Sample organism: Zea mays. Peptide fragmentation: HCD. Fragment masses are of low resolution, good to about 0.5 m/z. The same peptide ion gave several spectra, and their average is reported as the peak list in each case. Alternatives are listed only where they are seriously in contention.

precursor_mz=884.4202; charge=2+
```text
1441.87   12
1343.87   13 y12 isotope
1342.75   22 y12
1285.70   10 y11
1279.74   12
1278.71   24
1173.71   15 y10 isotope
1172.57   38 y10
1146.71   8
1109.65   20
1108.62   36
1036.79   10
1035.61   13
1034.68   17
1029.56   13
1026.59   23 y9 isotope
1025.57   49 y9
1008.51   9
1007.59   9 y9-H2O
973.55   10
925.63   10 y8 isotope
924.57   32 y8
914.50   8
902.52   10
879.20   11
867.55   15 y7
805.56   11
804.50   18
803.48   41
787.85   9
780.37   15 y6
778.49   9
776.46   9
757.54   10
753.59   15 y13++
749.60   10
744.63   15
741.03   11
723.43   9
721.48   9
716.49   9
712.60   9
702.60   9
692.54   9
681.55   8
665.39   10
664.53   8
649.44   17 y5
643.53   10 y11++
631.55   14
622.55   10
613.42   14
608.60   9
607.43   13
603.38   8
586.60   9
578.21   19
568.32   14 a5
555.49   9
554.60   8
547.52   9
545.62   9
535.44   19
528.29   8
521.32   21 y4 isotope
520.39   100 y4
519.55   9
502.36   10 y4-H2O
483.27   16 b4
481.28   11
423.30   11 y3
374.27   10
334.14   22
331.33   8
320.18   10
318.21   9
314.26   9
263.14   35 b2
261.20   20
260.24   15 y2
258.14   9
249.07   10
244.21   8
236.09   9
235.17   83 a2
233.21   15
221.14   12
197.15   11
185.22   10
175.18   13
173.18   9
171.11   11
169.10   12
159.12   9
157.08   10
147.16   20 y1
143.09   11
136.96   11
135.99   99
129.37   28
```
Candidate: YVYGIM(ox)TGSMEPYLK - firm
Formula: C81H122N16O24S2 | Order taken from the database: Y1-V2